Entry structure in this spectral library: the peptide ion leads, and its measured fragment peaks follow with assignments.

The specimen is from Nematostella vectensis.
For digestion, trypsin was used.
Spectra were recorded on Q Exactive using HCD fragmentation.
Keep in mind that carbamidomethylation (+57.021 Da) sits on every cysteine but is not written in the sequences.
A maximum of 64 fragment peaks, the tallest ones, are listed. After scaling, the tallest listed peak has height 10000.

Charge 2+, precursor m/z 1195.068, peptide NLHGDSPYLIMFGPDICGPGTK
```
mz 195.087, y 710, assignment int(HG)
mz 248.161, y 626, assignment y2
mz 283.636, y 409
mz 310.114, y 1704, assignment int(HGD)
mz 320.168, y 416
mz 347.183, y 4225, assignment b3-H2O
mz 365.194, y 5253, assignment b3
mz 369.149, y 411
mz 379.136, y 527
mz 397.147, y 2157, assignment int(HGDS)
mz 402.235, y 3229, assignment y4
mz 422.215, y 1291, assignment b4
mz 459.255, y 6201, assignment y5
mz 520.214, y 1285, assignment b5-NH3
mz 537.243, y 4180, assignment b5
mz 538.237, y 564
mz 571.313, y 423
mz 579.255, y 509
mz 606.264, y 1990, assignment b6-H2O
mz 607.249, y 786, assignment b6-NH3
mz 619.288, y 4821, assignment y6
mz 624.274, y 5786, assignment b6
mz 629.267, y 515
mz 732.370, y 4531, assignment y7
mz 770.349, y 661
mz 792.398, y 506
mz 856.402, y 607
mz 883.428, y 1530, assignment y16²⁺
mz 884.402, y 2063
mz 944.446, y 3549, assignment y9
mz 969.479, y 607, assignment a9
mz 983.455, y 500, assignment y10-H2O
mz 997.475, y 5172, assignment b9
mz 1001.472, y 9800, assignment y10
mz 1081.511, y 7007, assignment y20²⁺
mz 1081.758, y 401
mz 1081.800, y 469
mz 1082.534, y 1833
mz 1093.544, y 485
mz 1110.561, y 6182, assignment b10
mz 1143.558, y 646
mz 1148.540, y 6158, assignment y11
mz 1177.572, y 661
mz 1178.045, y 804
mz 1186.062, y 1633, assignment precursor-H2O²⁺
mz 1186.556, y 3513, assignment precursor-NH3²⁺
mz 1223.583, y 493, assignment b11-H2O
mz 1241.599, y 3232, assignment b11
mz 1279.577, y 10000, assignment y12
mz 1388.667, y 2189, assignment b12
mz 1389.679, y 2541, assignment b12+i
mz 1392.666, y 4850, assignment y13
mz 1445.692, y 1345, assignment b13
mz 1505.753, y 1961, assignment y14
mz 1657.740, y 1594
mz 1668.812, y 406, assignment y15
mz 1742.873, y 565
mz 1765.867, y 5615, assignment y16
mz 1852.883, y 2367, assignment y17
mz 1930.929, y 635
mz 1967.927, y 766, assignment y18
mz 1968.945, y 1327, assignment y18+i
mz 1988.925, y 676
mz 2024.947, y 3410, assignment y19
```
Confidence in the match: 99%

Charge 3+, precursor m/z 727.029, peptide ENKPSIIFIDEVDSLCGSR
```
mz 157.134, y 1217
mz 171.113, y 1600
mz 173.129, y 855, assignment int(SI-CO)
mz 175.119, y 1881, assignment y1
mz 183.076, y 998
mz 185.128, y 1435
mz 185.165, y 862
mz 200.103, y 2415
mz 201.123, y 1417, assignment int(SI)
mz 213.159, y 705
mz 229.118, y 1143, assignment int(ID)
mz 233.165, y 2881, assignment int(IF-CO)
mz 245.077, y 2283, assignment int(DE)
mz 246.128, y 1915, assignment int(LC-CO)
mz 261.159, y 2003, assignment int(IF)
mz 274.123, y 1018, assignment int(LC)
mz 284.197, y 1110
mz 296.197, y 704
mz 313.188, y 701
mz 319.172, y 1919, assignment y3
mz 343.142, y 699
mz 345.159, y 2042
mz 358.163, y 798, assignment int(IDE)
mz 367.234, y 768
mz 376.187, y 1187, assignment int(FID)
mz 382.208, y 883
mz 383.189, y 841
mz 383.263, y 695
mz 456.737, y 714
mz 476.245, y 745
mz 479.203, y 3771, assignment y4
mz 592.287, y 1760, assignment y5
mz 623.356, y 1128
mz 625.347, y 1016
mz 651.346, y 1347, assignment b6-H2O
mz 669.366, y 818
mz 679.318, y 5324, assignment y6
mz 684.478, y 1051
mz 754.389, y 1994
mz 755.393, y 2395
mz 764.431, y 1922, assignment b7-H2O
mz 782.440, y 1835, assignment b7
mz 794.345, y 10000, assignment y7
mz 841.110, y 1334
mz 867.473, y 1661
mz 868.478, y 2763
mz 893.409, y 3501, assignment y8
mz 911.499, y 1685, assignment b8-H2O
mz 912.471, y 2231
mz 929.509, y 1919, assignment b8
mz 938.513, y 2366
mz 939.515, y 4860
mz 979.468, y 956
mz 980.501, y 917
mz 996.487, y 723
mz 1022.456, y 1946, assignment y9
mz 1052.602, y 1135
mz 1137.484, y 3755, assignment y10
mz 1138.462, y 1712
mz 1139.657, y 2209
mz 1140.635, y 2134
mz 1164.621, y 859
mz 1193.604, y 756
mz 1250.563, y 758, assignment y11
```
Confidence in the match: 99%